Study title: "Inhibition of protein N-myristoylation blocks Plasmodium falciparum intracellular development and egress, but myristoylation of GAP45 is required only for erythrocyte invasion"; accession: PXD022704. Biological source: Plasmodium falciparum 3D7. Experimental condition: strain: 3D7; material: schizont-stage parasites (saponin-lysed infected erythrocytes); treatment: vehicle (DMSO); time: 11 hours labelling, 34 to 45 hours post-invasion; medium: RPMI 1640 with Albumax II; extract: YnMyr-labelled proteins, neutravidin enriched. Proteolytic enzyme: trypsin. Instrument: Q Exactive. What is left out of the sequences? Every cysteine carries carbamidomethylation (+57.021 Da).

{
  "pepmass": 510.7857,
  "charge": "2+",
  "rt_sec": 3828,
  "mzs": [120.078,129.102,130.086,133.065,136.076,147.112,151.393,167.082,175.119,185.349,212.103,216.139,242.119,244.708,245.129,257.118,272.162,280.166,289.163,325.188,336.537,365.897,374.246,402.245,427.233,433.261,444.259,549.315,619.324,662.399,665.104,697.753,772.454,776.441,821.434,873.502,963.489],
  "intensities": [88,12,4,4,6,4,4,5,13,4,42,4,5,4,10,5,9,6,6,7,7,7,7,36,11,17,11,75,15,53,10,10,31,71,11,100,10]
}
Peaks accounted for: y1 = 175.119 | y2 = 289.163 | y3 = 402.245 | y4 = 549.315 | y5 = 662.399 | y6 = 776.441 | y7 = 873.502 | b2 = 245.129 | b5 = 619.324 | PN internal = 212.103 | PNL internal = 325.188 | LFI internal = 374.246
Leading candidate: FPNLFINR (secure, 99%)
Formula: C49H73N13O11
Error: +1.6 ppm
Matched intensity: 60%
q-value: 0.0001
Protein's organism: Plasmodium falciparum
Order taken from the database: none